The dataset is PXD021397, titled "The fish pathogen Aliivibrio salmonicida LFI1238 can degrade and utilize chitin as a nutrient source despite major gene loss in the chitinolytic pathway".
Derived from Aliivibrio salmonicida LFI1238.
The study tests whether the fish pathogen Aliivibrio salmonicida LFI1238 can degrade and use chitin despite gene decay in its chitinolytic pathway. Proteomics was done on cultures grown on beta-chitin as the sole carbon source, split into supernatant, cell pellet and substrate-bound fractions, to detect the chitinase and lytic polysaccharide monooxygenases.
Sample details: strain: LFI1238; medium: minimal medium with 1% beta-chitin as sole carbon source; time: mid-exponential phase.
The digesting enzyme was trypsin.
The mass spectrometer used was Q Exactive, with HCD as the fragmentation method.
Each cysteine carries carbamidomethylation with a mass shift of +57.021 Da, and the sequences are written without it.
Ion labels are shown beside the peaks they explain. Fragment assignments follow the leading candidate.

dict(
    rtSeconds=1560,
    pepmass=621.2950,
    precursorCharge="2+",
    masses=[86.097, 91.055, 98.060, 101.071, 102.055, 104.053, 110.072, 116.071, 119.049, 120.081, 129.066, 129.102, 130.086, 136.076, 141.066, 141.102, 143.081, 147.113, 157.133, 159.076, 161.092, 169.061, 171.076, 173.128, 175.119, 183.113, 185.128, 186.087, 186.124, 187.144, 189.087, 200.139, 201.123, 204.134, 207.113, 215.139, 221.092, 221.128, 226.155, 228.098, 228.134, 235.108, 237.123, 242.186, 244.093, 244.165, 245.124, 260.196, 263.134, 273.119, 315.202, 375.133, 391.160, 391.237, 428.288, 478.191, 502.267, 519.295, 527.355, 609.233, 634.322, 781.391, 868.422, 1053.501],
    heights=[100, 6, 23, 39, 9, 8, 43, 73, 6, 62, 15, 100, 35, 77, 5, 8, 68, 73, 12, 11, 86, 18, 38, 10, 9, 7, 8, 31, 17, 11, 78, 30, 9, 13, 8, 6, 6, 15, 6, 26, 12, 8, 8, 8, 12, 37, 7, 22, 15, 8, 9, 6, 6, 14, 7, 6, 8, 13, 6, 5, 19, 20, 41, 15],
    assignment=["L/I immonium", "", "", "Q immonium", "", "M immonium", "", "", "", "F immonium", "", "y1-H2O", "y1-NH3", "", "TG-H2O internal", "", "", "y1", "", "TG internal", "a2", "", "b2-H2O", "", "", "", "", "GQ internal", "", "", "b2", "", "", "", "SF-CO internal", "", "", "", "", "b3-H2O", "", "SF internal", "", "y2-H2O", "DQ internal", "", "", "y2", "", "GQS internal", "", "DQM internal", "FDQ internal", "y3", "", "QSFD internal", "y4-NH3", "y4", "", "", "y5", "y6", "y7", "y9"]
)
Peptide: STGQSFDQMLK
Chance of being right: 99%
Chemical formula: C52H84N14O19S; Calculated monoisotopic mass: 1240.5758 Da; Mass error: -0.3 ppm; Matched intensity: 60%; Backbone bonds with an ion: 8 of 10; Taxon: Aliivibrio salmonicida